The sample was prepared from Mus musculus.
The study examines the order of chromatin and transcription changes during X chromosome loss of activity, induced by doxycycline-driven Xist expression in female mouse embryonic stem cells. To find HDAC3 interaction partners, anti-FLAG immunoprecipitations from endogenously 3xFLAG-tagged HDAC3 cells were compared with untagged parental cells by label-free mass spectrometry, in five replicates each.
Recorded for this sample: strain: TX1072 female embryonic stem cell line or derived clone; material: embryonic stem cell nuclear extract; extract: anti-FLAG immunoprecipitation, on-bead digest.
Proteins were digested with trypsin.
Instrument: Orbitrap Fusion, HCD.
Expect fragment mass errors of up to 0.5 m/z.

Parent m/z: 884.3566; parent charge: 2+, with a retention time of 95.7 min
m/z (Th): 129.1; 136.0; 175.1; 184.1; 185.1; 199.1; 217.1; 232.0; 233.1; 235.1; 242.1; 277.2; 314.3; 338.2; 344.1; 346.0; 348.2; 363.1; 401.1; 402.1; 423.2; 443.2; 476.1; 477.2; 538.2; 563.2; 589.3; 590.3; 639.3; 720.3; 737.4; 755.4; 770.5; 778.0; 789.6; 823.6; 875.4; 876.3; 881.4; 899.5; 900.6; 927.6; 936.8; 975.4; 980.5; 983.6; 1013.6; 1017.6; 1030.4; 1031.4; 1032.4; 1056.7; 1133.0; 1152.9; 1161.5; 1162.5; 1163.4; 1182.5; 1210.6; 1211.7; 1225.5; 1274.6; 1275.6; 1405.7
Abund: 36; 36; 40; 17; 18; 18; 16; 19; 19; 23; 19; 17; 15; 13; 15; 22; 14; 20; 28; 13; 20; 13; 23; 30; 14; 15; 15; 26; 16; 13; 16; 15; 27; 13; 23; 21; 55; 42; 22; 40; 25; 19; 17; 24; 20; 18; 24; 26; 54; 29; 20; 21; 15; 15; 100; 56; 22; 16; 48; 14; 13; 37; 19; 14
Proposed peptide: QMCMIMMEMTDFTR
Chance of being right: 0.99
Alternatives: n/a
Formula: C71H118N18O22S6
Precursor error: -0.3 ppm
Intensity explained: 47%
Observed mass: 1766.699 Da
Order not fixed by the main ion series: Q1-C3, F12-T13
Fragment ions: y1 175.1 | y3 423.2 | y4 538.2 | y5 639.3 | y6 770.5 | y7 899.5 | y8 1030.4 | y9 1161.5 | y10 1274.6 | y11 1405.7 | b3 363.1 | y7-H2O 881.4 | b2-H2O 242.1 | b3-NH3 346.0 | b4-NH3 477.2 | b5-H2O 589.3 | b5-NH3 590.3 | b6-H2O 720.3 | a2 232.0 | prec-H2O^2+ 875.4 | y7 iso1 900.6 | y8 iso1 1031.4 | y9 iso1 1162.5 | y10 iso1 1275.6